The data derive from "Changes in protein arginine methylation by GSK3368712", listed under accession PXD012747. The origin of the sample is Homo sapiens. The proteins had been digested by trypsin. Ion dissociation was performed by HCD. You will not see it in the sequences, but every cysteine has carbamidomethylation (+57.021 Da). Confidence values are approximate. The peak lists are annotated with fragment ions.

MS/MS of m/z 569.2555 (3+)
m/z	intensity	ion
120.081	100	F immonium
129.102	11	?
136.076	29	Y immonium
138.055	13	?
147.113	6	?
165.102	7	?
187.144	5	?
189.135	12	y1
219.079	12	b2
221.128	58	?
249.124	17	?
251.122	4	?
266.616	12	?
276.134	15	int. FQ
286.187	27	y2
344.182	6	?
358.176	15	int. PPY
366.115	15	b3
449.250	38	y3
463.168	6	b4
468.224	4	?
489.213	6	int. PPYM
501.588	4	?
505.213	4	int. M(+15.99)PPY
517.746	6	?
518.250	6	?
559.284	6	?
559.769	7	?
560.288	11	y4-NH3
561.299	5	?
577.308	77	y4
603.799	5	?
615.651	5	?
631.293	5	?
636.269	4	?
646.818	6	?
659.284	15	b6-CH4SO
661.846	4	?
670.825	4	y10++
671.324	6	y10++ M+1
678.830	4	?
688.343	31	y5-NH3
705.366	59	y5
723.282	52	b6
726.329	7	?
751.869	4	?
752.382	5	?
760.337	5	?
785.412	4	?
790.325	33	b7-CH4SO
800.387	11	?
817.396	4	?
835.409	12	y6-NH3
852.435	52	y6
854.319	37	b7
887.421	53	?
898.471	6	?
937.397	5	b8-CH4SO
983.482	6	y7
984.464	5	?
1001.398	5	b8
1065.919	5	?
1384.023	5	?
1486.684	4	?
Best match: AM(+15.99)M(+15.99)PPYMFQQYPR(+14.02)
Est. probability: 0.99
Theoretical neutral mass: 1704.7462 Da | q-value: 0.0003 | Protein: Protein PRRC2C (PRRC2C, Q9Y520) | Position in protein: 243-255 | Taxon: Homo sapiens | Precursor neutral mass: 1704.745 Da